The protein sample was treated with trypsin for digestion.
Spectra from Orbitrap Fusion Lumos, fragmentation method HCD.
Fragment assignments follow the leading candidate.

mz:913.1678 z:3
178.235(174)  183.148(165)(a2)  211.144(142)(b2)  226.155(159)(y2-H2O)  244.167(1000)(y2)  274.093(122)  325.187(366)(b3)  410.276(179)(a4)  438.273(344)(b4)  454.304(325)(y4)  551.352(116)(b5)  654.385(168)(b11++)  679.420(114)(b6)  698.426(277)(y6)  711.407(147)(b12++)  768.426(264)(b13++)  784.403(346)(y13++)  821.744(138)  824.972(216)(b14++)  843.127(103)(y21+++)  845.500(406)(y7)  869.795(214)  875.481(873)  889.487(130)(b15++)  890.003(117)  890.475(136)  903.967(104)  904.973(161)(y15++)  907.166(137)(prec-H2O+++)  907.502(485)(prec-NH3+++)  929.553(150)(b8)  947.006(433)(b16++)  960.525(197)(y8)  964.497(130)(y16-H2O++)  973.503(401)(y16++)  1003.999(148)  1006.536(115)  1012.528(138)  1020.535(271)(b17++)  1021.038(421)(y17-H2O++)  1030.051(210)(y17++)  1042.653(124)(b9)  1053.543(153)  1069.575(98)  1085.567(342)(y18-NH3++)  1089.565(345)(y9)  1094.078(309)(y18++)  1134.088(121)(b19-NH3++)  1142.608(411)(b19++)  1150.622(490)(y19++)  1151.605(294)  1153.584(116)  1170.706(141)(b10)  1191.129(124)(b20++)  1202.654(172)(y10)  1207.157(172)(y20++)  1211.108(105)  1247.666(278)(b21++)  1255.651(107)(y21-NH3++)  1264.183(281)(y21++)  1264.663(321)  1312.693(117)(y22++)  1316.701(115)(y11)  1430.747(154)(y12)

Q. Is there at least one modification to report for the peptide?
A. No, none to report.

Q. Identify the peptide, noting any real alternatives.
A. LPNLLQLHLQHNNLEDFPFPLPK
Certainty: confident, 99%